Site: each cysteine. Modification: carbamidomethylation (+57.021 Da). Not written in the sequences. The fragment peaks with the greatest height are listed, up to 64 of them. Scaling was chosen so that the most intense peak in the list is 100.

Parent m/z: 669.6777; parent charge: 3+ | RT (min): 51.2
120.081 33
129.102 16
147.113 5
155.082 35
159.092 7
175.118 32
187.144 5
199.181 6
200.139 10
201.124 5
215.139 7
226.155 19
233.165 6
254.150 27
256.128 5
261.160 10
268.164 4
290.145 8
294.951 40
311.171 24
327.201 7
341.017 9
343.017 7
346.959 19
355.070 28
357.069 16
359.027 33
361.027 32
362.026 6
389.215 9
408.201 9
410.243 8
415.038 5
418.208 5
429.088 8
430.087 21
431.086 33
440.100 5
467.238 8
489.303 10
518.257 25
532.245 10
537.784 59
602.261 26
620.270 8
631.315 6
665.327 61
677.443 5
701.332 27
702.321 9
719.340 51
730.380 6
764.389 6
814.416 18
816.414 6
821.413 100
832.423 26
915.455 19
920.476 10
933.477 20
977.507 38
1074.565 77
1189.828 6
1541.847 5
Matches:
1. TGQM[Oxidation]SVVITPGVGVFEVDR, confident
PTMs: oxidation on M4 | Chemical formula: C87H143N23O29S | Monoisotopic mass: 2006.0143 Da | Protein's organism: Homo sapiens | Observed mass: 2006.011 Da | Order not shown by the fragments: T1-V6
Fragment annotation: 120.081: Imm-F, 155.082: internal-PG, 175.118: y1, 187.144: internal-IT-CO, 215.139: internal-IT, 254.150: internal-PGV, 256.128: internal-TPG, 290.145: y2, 311.171: internal-PGVG, 389.215: y3, 518.257: y4, 537.784: y10++, 602.261: b6-H2O, 620.270: b6, 665.327: y5, 701.332: b7-H2O, 702.321: b7-NH3, 719.340: b7, 764.389: y6, 814.416: b8-H2O, 821.413: y7, 832.423: b8, 915.455: b9-H2O, 920.476: y8, 933.477: b9, 977.507: y9, 1074.565: y10

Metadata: Organism(s): Homo sapiens. The proteins underwent trypsin digestion. Fragmentation was carried out by HCD.